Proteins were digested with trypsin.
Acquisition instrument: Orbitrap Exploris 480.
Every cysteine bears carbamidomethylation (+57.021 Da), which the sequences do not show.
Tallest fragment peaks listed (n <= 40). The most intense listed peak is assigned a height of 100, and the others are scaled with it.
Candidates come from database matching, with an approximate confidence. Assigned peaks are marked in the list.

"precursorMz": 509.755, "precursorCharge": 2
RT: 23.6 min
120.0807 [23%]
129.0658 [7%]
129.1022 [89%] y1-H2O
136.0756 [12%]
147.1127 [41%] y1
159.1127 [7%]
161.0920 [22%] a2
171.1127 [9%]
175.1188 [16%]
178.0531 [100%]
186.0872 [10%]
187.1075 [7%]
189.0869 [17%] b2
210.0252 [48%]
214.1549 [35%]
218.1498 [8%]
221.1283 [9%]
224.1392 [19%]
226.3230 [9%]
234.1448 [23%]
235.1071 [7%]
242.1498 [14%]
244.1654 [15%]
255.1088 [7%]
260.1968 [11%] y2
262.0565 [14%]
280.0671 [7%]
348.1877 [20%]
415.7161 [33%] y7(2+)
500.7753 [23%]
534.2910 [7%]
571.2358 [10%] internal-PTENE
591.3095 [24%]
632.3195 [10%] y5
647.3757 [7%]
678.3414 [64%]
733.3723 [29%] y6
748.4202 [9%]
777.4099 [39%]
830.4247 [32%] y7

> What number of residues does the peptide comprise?
9 residues.

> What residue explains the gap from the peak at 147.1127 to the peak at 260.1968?
Gap of 113.0841 observed, consistent with residue mass 113.0841 for leucine or isoleucine (L/I).

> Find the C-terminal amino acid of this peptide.
Lysine, symbol K.

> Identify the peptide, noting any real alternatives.
STPTENELK
Probability: 99%
Probably co-isolated: QLVSGSVNSK/2 at m/z 509.78, with y2 234.1448, b2 242.1498, y3 348.1877, y5 534.2910, y6 591.3095, y7 678.3414, y8 777.4099